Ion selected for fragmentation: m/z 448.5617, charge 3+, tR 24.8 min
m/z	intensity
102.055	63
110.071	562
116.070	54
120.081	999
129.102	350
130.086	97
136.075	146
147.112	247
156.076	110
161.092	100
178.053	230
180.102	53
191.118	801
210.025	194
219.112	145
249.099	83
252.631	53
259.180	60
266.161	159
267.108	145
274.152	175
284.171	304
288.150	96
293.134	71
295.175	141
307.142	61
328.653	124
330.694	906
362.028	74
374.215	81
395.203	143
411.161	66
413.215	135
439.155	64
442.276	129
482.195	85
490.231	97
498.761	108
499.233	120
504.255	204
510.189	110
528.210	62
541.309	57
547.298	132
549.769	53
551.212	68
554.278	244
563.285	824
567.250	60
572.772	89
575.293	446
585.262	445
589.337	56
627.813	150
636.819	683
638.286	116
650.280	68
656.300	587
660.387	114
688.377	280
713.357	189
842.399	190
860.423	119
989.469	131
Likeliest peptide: AFERAIAGDEHK (0.99)
Modified residues: none
Mass error: +0.2 ppm
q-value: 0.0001
Protein match: Serine/threonine-protein phosphatase 5 (PPP5C, P53041)
Species: Homo sapiens
Precursor neutral mass: 1342.663 Da
Peak annotations: 102.055 -> immonium E, 110.071 -> immonium H, 120.081 -> immonium F, 129.102 -> y1-H2O, 130.086 -> y1-NH3, 147.112 -> y1, 191.118 -> a2, 219.112 -> b2, 249.099 -> int. EH-H2O, 252.631 -> b4++, 266.161 -> y2-H2O, 267.108 -> int. EH, 284.171 -> y2, 288.150 -> b5++, 293.134 -> y5++, 328.653 -> y6++, 395.203 -> y3-H2O, 413.215 -> y3, 439.155 -> int. GDEH, 498.761 -> y9++, 504.255 -> b4, 547.298 -> a5, 554.278 -> y10-H2O++, 563.285 -> y10++, 567.250 -> y5-H2O, 575.293 -> b5, 585.262 -> y5, 627.813 -> y11-H2O++, 636.819 -> y11++, 638.286 -> y6-H2O, 656.300 -> y6, 688.377 -> b6

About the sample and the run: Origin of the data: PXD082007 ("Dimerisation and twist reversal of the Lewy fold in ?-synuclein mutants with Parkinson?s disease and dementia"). Origin (species): Homo sapiens. Sample conditions: material: brain; extract: sarkosyl-insoluble fraction; method: label-free LC-MS/MS, Q Exactive Plus. Proteins were digested with trypsin. Spectra were acquired by HCD fragmentation.